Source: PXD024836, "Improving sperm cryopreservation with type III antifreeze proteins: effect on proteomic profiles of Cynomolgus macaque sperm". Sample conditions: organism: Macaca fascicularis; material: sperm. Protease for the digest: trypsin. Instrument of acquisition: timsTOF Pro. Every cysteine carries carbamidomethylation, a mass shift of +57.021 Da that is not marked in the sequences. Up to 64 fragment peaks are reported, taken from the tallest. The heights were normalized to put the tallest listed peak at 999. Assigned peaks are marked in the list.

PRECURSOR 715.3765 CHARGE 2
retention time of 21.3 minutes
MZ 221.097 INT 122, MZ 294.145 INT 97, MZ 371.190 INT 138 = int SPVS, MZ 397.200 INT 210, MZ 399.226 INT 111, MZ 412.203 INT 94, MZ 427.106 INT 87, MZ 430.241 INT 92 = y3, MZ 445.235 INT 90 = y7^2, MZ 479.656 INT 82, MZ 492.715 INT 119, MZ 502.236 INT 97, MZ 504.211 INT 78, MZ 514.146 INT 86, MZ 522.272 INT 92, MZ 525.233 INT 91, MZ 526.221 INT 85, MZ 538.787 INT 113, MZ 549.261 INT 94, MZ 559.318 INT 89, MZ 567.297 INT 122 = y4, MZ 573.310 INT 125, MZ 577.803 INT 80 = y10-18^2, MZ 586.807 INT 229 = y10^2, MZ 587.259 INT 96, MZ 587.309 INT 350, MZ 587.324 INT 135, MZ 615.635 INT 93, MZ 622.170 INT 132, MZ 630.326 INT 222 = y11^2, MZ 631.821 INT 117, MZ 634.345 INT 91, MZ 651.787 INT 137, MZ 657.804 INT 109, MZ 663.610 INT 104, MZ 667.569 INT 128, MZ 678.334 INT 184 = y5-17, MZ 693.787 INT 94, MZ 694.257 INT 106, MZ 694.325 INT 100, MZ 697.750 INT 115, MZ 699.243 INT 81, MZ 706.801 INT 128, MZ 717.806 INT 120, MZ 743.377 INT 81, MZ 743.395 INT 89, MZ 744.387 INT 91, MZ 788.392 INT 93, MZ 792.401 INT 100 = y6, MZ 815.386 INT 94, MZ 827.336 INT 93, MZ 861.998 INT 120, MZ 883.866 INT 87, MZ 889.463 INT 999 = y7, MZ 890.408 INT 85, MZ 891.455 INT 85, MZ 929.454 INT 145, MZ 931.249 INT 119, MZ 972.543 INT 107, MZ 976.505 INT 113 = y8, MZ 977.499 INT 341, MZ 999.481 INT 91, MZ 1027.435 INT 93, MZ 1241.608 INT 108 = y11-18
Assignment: AVSPVSPPQHWPK
Estimated probability: 99%
Modified residues: none
Monoisotopic mass: 1428.7514 Da
Precursor error: -9.0 ppm
Backbone bonds with an ion: 7 of 12